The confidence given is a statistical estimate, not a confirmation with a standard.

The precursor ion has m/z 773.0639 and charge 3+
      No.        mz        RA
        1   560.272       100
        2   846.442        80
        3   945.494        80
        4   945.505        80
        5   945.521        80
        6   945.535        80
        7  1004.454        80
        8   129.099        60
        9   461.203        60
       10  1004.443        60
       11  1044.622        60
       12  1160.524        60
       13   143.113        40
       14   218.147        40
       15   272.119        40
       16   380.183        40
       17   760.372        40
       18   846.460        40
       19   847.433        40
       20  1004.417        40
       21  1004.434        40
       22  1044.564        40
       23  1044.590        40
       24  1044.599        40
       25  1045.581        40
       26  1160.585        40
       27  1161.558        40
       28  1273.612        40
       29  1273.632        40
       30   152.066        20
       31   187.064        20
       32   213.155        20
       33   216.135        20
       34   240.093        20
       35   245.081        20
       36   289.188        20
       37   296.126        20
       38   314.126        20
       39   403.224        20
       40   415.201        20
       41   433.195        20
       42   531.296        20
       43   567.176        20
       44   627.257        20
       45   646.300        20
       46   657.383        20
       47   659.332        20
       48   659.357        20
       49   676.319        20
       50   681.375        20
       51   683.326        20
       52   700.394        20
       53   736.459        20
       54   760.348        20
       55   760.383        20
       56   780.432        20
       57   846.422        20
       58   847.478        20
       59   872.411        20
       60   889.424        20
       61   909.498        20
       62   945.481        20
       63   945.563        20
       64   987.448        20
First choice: GLSKPSEFVVIGVDENDQNAAK
Chance of being right: 90%
Alternatives: nothing close
Mods: none
Elemental formula: C100H161N27O36
Monoisotopic mass: 2316.1598 Da
Precursor error: +4.4 ppm
Explained intensity: 29%
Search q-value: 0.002
Source protein: Chlorophyll a-b binding protein CP29 (Lhcb4, Q93WD2)
Location: 77-98
Precursor neutral mass: 2316.170 Da
Termini: one end was not made by the enzyme
Residues whose order the peaks leave open: G1-F8, G12-V13, D14-E15, N16-D17, A21-K22
Peaks accounted for: 218.147 y2+ | 289.188 y3+ | 403.224 y4+ | 415.201 b8-NH3++ | 461.203 internal-PSEF | 531.296 y5+ | 560.272 internal-PSEFV | 657.383 b13++ | 760.348 y7+ | 846.442 b8+ | 945.505 b9+ | 1004.434 y9+ | 1044.564 b10+ | 1160.524 y11+ | 1273.612 y12+

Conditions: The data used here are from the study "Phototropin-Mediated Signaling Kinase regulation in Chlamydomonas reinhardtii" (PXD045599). Origin (species): Chlamydomonas reinhardtii. Cell lysis, methanol-chloroform precipitation, trypsin digestion, C18 cleanup, Fe-IMAC phosphopeptide enrichment, nanoUPLC C18 separation, TripleTOF 5600, label-free. The protease here was trypsin. Data acquired on TripleTOF 5600.